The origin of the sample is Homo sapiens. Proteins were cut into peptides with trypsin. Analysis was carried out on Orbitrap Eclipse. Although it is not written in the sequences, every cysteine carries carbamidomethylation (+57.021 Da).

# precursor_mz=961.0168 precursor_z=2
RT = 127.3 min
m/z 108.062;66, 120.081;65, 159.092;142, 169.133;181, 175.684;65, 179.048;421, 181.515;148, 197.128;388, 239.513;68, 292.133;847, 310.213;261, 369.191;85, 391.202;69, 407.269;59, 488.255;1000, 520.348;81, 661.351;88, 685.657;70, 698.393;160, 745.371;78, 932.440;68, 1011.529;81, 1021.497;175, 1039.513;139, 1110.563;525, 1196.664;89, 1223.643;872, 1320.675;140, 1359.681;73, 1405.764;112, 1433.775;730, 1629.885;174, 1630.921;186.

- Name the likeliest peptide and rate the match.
  VTWLAETTHALPIPVIC 0.99

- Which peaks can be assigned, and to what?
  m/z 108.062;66 ?, 120.081;65 ?, 159.092;142 Imm-W, 169.133;181 internal PV-CO, 175.684;65 ?, 179.048;421 y(1), 181.515;148 ?, 197.128;388 internal PV, 239.513;68 ?, 292.133;847 y(2), 310.213;261 internal IPV, 369.191;85 b(3)-H2O, 391.202;69 y(3), 407.269;59 internal PIPV, 488.255;1000 y(4), 520.348;81 internal PIPVI, 661.351;88 ?, 685.657;70 ?, 698.393;160 y(6), 745.371;78 ?, 932.440;68 ?, 1011.529;81 a(9), 1021.497;175 b(9)-H2O, 1039.513;139 b(9), 1110.563;525 b(10), 1196.664;89 ?, 1223.643;872 b(11), 1320.675;140 b(12), 1359.681;73 ?, 1405.764;112 ?, 1433.775;730 b(13), 1629.885;174 b(15), 1630.921;186 ?.

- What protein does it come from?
  Bifunctional glutamate/proline--tRNA ligase (EPRS1, P07814), residues 607 to 623.

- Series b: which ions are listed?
  b9, b10, b11, b12, b13 and b15.